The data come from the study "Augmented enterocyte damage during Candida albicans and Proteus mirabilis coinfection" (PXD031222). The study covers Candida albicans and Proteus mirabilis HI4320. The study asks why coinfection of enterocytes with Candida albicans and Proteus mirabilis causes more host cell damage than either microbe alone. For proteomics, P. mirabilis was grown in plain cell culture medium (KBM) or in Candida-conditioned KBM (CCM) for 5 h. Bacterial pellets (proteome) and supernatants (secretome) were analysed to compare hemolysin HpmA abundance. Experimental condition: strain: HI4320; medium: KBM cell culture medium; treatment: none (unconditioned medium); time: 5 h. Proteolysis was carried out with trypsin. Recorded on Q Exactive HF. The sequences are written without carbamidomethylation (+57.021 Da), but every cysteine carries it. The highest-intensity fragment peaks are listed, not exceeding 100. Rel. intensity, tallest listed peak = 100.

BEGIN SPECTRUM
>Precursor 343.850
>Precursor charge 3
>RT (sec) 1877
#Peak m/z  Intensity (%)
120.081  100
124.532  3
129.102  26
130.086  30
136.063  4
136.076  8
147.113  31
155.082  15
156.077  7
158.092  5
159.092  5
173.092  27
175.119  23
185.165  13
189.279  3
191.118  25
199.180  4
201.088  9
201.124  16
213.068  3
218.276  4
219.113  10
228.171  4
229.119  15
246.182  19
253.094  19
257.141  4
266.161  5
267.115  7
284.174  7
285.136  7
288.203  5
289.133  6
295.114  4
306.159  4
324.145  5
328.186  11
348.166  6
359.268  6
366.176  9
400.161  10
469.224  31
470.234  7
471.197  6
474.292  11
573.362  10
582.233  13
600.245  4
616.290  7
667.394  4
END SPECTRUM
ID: AEAFHDIVK
Probability: 0.99
Modifications: none
Chemical formula: C47H72N12O14
Calculated monoisotopic mass: 1028.5291 Da
Bonds covered: 5 of 8
Protein match: Fumarate hydratase class II (fumC, B4EVY7)
Protein positions: 175-183
Peak labels: immonium F (120.081), y1-H2O (129.102), y1-NH3 (130.086), y1 (147.113), a2 (173.092), b2 (201.088), y2-H2O (228.171), y2 (246.182), int(DIV) (328.186), y3 (359.268), int(HDI) (366.176), int(FHD) (400.161), int(AFHD) (471.197), y4 (474.292)